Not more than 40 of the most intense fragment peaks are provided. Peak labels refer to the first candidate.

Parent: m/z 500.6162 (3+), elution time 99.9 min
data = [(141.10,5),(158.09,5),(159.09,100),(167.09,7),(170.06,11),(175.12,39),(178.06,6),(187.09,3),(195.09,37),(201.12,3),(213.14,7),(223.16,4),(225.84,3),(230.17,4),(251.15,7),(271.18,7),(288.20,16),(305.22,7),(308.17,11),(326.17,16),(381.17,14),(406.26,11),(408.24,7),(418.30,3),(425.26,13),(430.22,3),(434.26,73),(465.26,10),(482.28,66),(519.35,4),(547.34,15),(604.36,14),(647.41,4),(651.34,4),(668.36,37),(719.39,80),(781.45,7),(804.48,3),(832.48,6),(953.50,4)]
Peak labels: 175.12 -> y1 | 288.20 -> y2 | 425.26 -> y3 | 213.14 -> y3²⁺ | 482.28 -> y4 | 668.36 -> y5 | 781.45 -> y6 | 953.50 -> y8 | 434.26 -> b1 | 547.34 -> b2 | 604.36 -> b3 | 719.39 -> b4 | 832.48 -> b5 | 158.09 -> y1-NH3 | 271.18 -> y2-NH3 | 408.24 -> y3-NH3 | 465.26 -> y4-NH3 | 651.34 -> y5-NH3 | 326.17 -> y5-NH3²⁺ | 406.26 -> a1 | 519.35 -> a2 | 804.48 -> a5 | 167.09 -> int GH-CO | 195.09 -> int GH | 223.16 -> int HL-CO | 251.15 -> int HL | 308.17 -> int GHL | 381.17 -> int WGH | 159.09 -> immonium W | 305.22 -> whole tag
Match: (+304.21)-EIGDLWGHLR, probability 99%
PTMs: a TMTpro tag on the N-terminus; Elemental formula: C62[13C]7H107N17[15N]2O18; Calculated monoisotopic mass: 1498.8217 Da; Precursor error: +3.4 ppm; Intensity explained: 93%; Precursor neutral mass: 1498.827 Da; Order not shown by the fragments: none

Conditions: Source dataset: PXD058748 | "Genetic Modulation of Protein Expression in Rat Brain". The biological source of the sample is Rattus norvegicus. Experimental condition: material: whole brain. Proteins were digested with trypsin. MS instrument: Orbitrap Fusion | fragmentation: HCD.